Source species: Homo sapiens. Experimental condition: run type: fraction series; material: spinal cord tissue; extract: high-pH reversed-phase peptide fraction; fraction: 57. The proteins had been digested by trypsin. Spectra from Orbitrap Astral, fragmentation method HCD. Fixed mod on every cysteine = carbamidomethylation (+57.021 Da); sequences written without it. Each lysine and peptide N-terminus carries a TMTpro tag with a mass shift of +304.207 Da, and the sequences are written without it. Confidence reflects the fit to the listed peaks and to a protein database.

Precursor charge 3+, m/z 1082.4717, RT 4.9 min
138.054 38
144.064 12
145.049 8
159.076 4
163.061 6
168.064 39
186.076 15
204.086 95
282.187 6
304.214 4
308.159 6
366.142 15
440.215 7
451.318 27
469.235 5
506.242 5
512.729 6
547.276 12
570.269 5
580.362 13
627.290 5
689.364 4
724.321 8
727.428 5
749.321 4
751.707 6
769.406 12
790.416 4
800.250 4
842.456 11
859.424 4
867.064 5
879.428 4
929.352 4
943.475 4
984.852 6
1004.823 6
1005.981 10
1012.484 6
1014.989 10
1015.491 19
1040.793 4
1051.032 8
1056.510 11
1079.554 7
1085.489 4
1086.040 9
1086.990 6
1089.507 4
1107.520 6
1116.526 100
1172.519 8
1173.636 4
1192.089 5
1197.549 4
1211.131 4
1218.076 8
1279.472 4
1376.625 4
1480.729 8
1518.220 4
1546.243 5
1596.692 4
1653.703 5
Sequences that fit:
1. N(HexNAc2Hex5)FSSCSAEDFEK - 90%
Modified residues: an N-glycan of composition HexNAc2Hex5 on N1; Chemical formula: C121[13C]14H211N19[15N]4O65S; Precursor error: -1.6 ppm; Cleavages seen: 5 of 11; Protein match: Disintegrin and metalloproteinase domain-containing protein 9 (ADAM9, Q13443); Residues: 381-392; Precursor neutral mass: 3244.393 Da; Residues the ladder does not order: N1-S3, S4-E8
Fragment assignments:
* 1116.526 = Y1++
* 204.086 = HexNAc
* 168.064 = HexNAc-2H2O
* 138.054 = HexNAc fragment
* 451.318 = y1+
* 1015.491 = Y0++ iso1
* 366.142 = HexHexNAc
* 186.076 = HexNAc-H2O
* 580.362 = y2+
* 144.064 = HexNAc fragment
* 842.456 = y4+
* 1014.989 = Y0++
* 1218.076 = Y2++
* 727.428 = y3+
* 159.076 = internal-SA
* 1376.625 = y9+